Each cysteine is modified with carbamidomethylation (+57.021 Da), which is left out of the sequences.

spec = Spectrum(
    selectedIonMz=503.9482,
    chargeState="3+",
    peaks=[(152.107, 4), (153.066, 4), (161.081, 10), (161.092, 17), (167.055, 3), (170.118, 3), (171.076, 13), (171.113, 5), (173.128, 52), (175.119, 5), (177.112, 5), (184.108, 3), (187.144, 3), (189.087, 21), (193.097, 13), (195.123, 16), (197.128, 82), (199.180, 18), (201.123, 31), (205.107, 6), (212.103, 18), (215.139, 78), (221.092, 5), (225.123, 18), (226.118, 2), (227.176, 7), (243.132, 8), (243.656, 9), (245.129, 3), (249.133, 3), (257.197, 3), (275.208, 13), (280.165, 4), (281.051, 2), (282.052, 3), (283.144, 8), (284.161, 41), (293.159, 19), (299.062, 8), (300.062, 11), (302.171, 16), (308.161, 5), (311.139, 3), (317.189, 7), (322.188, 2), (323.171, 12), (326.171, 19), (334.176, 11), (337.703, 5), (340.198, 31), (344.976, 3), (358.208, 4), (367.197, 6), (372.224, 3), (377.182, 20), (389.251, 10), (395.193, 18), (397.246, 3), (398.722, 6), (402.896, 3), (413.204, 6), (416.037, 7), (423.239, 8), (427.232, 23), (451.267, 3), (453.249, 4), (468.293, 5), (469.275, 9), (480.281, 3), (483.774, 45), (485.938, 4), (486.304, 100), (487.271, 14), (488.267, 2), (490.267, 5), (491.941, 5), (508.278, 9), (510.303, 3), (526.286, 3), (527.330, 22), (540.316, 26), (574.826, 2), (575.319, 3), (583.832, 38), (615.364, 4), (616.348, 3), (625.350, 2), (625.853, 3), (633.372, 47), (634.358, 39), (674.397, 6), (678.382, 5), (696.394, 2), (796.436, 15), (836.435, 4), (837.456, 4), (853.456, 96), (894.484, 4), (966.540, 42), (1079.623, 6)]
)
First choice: ELTSLLGYFPNKK (99%)
Modified residues: none | Formula: C71H112N16O20 | Error: -0.7 ppm | Backbone bonds with an ion: 10 of 12 | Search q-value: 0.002 | Protein match: DNA repair protein RAD50 (RAD50, Q92878) | Precursor neutral mass: 1508.823 Da
Identified fragments: 161.09 [int. TS-CO]; 171.08 [int. TS-H2O]; 171.11 [int. LG]; 173.13 [int. SL-CO]; 184.11 [int. PN-CO]; 189.09 [int. TS]; 193.10 [int. GY-CO]; 199.18 [int. LL-CO]; 201.12 [int. SL]; 212.10 [int. PN]; 215.14 [a2]; 221.09 [int. GY]; 225.12 [b2-H2O]; 227.18 [int. LL]; 243.13 [b2]; 243.66 [y4^2]; 245.13 [int. FP]; 257.20 [y2-H2O]; 275.21 [y2]; 283.14 [int. YF-CO]; 284.16 [int. LTS-H2O]; 302.17 [int. LTS]; 311.14 [int. YF]; 317.19 [y5^2]; 326.17 [b3-H2O]; 334.18 [int. LGY]; 340.20 [int. PNK]; 372.22 [y3-NH3]; 389.25 [y3]; 398.72 [y6^2]; 413.20 [b4-H2O]; 423.24 [y11^3]; 427.23 [y7^2]; 468.29 [y4-H2O]; 469.28 [y4-NH3]; 483.77 [y8^2]; 486.30 [y4]; 526.29 [b5-H2O]; 540.32 [y9^2]; 574.83 [y10-H2O^2]; 575.32 [y10-NH3^2]; 583.83 [y10^2]; 616.35 [y5-NH3]; 625.35 [y11-H2O^2]; 625.85 [y11-H2O^2 iso1]; 633.37 [y5]; 634.36 [y11^2]; 696.39 [b7-H2O]; 796.44 [y6]; 836.44 [y7-NH3]; 853.46 [y7]; 966.54 [y8]; 1079.62 [y9]

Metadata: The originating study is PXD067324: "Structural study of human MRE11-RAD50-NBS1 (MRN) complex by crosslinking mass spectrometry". Source organism: Homo sapiens. Protease used: trypsin. These spectra were measured on Orbitrap Exploris 480. Fragments with a clear isotope pattern were recalculated as singly charged ions.